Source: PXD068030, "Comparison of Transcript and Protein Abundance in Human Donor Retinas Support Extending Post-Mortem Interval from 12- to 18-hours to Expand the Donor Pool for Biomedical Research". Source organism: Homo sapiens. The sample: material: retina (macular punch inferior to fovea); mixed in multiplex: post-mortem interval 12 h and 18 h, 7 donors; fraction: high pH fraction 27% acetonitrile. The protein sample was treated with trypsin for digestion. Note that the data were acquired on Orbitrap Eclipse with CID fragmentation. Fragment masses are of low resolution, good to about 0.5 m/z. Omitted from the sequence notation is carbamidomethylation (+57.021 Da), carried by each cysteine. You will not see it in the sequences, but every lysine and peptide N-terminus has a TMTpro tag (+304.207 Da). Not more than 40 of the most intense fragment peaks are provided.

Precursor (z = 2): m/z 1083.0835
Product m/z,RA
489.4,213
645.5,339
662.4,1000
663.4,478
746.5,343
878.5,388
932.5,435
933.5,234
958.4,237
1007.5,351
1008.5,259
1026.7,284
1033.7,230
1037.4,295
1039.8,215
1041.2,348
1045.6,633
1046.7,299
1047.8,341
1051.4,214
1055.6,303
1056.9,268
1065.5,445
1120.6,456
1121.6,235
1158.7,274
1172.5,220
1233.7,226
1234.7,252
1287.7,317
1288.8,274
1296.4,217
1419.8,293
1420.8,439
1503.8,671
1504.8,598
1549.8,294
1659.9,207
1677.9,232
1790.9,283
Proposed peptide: ALQEWILETDGVSLMR
Est. probability: 99%
Not ruled out: none in contention
Calculated mass: 2164.1523 Da
Explained intensity: 60%
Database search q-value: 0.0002
Neutral mass: 2164.152 Da
Residues the ladder does not order: A1-L2, Q3-E4, T9-D10, G11-V12, S13-R16
Peak assignments: y6 at 662.4; y8 at 878.5; y9 at 1007.5; y10 at 1120.6; y11 at 1233.7; y12 at 1419.8; b2 at 489.4; b4 at 746.5; b5 at 932.5; b6 at 1045.6; b7 at 1158.7; b8 at 1287.7; b10 at 1503.8; b12 at 1659.9; y6 iso1 at 663.4; b5 iso1 at 933.5; y9 iso1 at 1008.5; b6 iso1 at 1046.7; y10 iso1 at 1121.6; b8 iso1 at 1288.8; b10 iso1 at 1504.8